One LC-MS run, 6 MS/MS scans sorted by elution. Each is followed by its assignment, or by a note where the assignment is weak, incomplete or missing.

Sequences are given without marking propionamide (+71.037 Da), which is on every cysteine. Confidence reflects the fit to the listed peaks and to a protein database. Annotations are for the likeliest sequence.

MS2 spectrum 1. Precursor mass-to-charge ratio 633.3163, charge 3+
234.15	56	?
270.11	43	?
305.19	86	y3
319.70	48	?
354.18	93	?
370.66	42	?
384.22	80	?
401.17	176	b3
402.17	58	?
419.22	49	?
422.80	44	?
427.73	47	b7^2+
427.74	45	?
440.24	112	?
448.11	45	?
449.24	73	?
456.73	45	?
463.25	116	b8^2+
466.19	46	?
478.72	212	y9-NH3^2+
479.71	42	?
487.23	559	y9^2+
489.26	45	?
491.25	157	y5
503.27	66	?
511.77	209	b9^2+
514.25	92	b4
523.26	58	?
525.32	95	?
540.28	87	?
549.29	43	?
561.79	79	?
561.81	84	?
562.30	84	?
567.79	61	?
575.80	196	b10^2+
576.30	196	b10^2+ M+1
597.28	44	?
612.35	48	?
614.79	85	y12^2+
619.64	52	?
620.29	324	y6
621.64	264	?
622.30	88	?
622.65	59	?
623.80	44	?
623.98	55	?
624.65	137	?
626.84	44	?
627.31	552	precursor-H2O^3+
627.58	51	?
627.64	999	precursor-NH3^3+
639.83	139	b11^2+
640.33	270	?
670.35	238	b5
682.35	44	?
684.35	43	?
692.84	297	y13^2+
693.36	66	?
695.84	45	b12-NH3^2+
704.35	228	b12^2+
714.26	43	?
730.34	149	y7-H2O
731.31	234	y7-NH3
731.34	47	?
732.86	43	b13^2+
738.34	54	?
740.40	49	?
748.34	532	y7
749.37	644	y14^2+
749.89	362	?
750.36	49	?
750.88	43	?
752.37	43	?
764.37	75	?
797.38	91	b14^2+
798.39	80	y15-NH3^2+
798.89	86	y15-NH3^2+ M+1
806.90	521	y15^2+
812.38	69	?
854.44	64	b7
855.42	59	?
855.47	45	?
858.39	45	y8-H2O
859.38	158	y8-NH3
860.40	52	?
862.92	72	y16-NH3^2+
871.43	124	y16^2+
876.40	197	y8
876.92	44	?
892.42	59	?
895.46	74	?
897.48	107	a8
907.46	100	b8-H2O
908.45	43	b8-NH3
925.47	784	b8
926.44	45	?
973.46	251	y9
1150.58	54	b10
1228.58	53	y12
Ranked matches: {"(fo)-KEDLRPSAPQQEGEASK": "85%"}
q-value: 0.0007
Protein match: Gamma-synuclein (SNCG, O76070)

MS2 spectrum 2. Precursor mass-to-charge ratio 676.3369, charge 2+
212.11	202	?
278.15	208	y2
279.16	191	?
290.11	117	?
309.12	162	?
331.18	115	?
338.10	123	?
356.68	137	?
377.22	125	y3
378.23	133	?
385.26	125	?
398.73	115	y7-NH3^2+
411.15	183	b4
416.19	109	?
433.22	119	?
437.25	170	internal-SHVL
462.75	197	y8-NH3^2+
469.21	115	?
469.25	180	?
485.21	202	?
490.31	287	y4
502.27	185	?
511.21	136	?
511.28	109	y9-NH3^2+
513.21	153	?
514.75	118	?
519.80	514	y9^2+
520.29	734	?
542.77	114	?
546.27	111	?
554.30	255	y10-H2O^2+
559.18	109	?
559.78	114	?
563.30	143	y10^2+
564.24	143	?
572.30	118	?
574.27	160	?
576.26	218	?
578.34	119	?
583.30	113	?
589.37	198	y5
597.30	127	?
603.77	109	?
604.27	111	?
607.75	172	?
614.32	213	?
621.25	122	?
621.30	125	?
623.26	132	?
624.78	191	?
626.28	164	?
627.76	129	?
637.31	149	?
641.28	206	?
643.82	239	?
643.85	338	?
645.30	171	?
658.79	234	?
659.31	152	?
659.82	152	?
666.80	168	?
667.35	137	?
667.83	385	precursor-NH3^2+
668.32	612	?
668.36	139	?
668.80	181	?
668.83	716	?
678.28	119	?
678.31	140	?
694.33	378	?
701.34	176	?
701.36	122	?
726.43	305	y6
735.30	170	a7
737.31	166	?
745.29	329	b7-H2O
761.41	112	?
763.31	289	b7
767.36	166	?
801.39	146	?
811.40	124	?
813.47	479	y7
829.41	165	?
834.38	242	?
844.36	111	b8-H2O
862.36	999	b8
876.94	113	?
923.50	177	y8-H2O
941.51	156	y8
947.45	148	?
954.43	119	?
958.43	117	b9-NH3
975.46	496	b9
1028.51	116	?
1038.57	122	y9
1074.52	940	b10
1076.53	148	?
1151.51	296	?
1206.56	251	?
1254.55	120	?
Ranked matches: {"(pyro)-EDSPQSHVLVMK": "70%"}

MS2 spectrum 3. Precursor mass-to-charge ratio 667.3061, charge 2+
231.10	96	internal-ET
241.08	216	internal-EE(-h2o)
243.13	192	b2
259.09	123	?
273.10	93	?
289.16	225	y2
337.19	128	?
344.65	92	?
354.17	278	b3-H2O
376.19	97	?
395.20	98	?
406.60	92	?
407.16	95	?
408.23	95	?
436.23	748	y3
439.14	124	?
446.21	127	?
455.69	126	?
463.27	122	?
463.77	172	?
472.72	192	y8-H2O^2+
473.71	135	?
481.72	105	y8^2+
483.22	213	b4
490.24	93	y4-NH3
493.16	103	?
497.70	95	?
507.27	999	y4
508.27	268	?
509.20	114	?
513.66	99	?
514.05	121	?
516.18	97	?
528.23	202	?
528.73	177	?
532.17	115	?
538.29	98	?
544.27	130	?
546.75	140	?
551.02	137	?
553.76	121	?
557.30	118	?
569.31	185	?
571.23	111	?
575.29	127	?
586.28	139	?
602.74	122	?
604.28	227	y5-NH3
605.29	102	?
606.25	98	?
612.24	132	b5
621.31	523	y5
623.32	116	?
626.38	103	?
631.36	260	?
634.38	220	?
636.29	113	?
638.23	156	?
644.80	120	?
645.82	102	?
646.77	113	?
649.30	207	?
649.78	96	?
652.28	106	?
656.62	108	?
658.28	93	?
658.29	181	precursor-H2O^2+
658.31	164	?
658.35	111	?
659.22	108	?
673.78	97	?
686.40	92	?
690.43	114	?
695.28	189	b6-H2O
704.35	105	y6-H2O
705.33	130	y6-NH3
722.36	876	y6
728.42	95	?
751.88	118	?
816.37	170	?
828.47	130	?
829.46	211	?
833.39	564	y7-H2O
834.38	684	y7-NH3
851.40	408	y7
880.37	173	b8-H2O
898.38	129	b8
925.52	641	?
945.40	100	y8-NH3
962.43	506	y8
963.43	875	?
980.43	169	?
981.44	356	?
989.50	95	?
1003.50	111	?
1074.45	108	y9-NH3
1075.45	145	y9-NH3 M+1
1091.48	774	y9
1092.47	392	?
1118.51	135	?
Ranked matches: {"ELEE(-h2o)ETNAFNR": "45%", "ELEEE(-h2o)TNAFNR": "40%"}
Protein match: Septin-8 (SEPTIN8, Q92599)

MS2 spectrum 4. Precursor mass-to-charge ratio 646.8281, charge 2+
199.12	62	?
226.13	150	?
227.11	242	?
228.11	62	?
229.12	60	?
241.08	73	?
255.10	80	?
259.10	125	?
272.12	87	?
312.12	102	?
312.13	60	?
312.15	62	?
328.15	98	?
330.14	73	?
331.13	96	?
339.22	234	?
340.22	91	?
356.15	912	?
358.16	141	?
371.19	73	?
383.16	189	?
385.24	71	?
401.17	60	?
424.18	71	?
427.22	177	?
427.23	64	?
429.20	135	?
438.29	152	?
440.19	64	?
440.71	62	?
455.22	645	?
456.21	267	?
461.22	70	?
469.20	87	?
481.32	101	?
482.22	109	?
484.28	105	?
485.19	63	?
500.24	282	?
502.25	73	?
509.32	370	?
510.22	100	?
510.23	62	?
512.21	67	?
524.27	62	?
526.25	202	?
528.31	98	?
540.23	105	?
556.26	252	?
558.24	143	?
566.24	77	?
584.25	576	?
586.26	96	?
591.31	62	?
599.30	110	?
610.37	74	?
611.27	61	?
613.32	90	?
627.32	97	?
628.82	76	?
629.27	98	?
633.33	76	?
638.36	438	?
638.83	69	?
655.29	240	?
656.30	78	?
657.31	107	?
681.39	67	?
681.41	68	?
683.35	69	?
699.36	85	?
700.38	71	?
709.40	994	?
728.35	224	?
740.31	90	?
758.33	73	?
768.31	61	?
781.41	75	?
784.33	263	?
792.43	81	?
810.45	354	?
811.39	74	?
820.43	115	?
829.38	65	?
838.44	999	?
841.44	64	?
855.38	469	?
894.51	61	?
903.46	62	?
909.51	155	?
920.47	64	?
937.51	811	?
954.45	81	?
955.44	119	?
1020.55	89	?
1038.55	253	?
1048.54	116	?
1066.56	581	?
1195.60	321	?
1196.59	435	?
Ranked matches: unknown

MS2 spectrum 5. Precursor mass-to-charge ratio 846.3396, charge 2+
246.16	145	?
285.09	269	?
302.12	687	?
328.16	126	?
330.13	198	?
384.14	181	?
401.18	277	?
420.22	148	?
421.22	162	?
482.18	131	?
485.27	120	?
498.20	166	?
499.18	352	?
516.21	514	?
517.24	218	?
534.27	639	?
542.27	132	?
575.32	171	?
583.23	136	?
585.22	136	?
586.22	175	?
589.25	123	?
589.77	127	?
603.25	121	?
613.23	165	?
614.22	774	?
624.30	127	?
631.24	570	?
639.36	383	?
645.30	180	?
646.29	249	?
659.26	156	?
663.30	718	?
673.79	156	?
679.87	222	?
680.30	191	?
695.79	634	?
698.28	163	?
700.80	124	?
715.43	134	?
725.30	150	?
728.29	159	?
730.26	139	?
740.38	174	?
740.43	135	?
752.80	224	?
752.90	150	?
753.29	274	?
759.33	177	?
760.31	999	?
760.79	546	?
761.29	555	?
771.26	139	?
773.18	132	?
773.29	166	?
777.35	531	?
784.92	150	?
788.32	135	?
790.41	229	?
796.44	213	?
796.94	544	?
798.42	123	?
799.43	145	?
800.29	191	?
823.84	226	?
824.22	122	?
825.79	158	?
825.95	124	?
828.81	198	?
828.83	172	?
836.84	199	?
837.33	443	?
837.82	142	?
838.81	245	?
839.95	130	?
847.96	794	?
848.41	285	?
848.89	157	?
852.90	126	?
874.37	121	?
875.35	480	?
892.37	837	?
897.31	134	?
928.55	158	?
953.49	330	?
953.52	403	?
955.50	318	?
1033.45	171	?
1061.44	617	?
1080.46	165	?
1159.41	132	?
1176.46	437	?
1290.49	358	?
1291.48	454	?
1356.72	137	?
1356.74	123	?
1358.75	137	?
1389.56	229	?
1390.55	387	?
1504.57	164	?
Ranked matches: unknown

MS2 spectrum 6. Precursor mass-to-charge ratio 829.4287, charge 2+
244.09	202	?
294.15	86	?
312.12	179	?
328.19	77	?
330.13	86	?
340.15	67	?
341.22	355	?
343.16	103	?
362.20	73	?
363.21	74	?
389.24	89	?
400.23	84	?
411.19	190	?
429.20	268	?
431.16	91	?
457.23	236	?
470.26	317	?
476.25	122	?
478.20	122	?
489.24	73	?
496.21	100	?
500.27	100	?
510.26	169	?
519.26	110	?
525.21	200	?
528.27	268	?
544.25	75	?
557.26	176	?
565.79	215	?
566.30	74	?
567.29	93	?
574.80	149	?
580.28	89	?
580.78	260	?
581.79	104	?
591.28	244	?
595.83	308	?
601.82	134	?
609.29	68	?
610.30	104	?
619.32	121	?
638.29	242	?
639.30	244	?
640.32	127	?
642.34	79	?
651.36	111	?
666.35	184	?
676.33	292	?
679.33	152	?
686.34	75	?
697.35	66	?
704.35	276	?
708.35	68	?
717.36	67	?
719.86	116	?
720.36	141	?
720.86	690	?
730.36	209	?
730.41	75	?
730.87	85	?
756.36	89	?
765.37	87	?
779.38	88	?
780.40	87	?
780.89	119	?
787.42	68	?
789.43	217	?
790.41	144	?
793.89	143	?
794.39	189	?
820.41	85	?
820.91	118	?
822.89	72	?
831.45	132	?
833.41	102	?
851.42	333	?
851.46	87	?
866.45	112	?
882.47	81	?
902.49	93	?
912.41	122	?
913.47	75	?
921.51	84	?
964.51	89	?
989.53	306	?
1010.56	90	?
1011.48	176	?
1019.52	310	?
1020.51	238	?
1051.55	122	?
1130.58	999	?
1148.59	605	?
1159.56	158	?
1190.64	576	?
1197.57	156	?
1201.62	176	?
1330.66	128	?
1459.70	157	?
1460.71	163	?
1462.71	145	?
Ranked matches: no reliable match

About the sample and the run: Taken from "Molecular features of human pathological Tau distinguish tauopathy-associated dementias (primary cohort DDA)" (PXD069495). Organism: Homo sapiens. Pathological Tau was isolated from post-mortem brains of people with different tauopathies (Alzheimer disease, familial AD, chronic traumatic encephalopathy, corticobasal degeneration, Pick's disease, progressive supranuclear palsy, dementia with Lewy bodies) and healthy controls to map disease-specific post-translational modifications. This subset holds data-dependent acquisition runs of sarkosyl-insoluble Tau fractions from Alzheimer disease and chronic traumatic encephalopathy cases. The proteins underwent trypsin digestion. Instrument | timsTOF Pro.